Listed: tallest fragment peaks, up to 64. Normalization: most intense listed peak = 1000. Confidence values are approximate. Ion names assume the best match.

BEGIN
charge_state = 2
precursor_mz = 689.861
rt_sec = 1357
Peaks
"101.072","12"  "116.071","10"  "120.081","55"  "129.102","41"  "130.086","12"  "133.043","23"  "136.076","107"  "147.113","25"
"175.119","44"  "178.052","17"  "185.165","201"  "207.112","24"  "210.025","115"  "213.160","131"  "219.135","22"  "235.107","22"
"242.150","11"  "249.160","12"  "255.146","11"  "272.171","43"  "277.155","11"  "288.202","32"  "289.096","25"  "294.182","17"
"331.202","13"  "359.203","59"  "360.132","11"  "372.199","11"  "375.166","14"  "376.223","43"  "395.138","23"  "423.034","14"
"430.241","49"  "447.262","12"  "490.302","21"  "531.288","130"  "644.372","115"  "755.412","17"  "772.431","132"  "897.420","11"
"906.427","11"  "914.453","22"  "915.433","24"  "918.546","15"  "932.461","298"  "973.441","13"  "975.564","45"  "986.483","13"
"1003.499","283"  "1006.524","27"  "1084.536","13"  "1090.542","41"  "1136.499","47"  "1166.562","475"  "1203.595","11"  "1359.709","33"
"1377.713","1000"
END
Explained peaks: 175.119: y1 +R; 272.171: y2 +P; 359.203: y3 +S; 430.241: y4 +A; 531.288: y5 +T; 644.372: y6 +L; 772.431: y7 +Q; 932.461: y8 +C[Carbamidomethyl]; 1003.499: y9 +A; 1166.562: y10 +Y; 213.160: b2 +VI; 376.223: b3 +Y; 447.262: b4 +A; 255.146: y2-NH3; 914.453: y8-H2O; 915.433: y8-NH3; 185.165: a2; 207.112: internal YA-CO; 235.107: internal YA; 242.150: internal QL; 249.160: internal IY-CO; 277.155: internal IY; 289.096: internal C[Carbamidomethyl]Q; 360.132: internal AC[Carbamidomethyl]Q; 395.138: internal YAC[Carbamidomethyl]; 101.072: immonium Q; 133.043: immonium C(cam); 136.076: immonium Y
Putative peptide: VIYAC[Carbamidomethyl]QLTASPR (0.99)
Modifications: carbamidomethylation on C5
Molecular formula: C60H99N17O18S
Calculated monoisotopic mass: 1377.7075 Da
Matched intensity: 58%
Bond coverage: 10 of 11
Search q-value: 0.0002
Taxon: Acanthamoeba castellanii
Residues whose order the peaks leave open: V1-I2

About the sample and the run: Origin (species): Acanthamoeba castellanii str. Neff. Recorded for this sample: strain: Neff; material: purified mature cyst walls. Protein digestion was performed with trypsin.